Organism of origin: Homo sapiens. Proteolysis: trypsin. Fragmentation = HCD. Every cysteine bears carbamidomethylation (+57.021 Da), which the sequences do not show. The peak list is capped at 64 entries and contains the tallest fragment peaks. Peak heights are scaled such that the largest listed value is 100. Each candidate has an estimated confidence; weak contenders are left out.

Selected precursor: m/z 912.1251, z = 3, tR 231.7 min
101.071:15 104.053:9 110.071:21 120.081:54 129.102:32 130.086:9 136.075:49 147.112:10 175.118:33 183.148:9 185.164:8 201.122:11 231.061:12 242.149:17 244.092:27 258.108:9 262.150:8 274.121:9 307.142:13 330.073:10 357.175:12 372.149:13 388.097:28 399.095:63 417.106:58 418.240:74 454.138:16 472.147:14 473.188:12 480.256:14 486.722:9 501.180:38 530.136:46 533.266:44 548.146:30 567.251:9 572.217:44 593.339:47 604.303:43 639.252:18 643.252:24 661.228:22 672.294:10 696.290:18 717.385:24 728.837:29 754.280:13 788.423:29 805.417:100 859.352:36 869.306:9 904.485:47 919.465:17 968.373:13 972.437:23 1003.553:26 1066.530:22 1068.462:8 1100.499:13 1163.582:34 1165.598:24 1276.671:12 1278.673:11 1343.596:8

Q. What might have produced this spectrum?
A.
1. HGGTVDEYLQDQLIVFMALAN[+0.9840]GVSR [99%]

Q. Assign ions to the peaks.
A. 101.07 imm(Q); 104.05 imm(M); 110.07 imm(H); 120.08 imm(F); 136.08 imm(Y); 175.12 y1; 244.09 internal AN[+0.9840]G; 262.15 y2; 357.18 internal LQD; 372.15 internal QDQ; 418.24 y4; 486.72 b9(2+); 533.27 y5; 567.25 b6; 604.30 y6; 672.29 b12(2+); 696.29 b7; 717.39 y7; 728.84 b13(2+); 788.42 y8; 859.35 b8; 919.47 y9; 972.44 b9; 1066.53 y10; 1100.50 b10; 1165.60 y11; 1278.67 y12

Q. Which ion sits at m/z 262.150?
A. Ion: y2. m/z: 262.150. Corresponds to the last 2 residues (SR), charge 1+.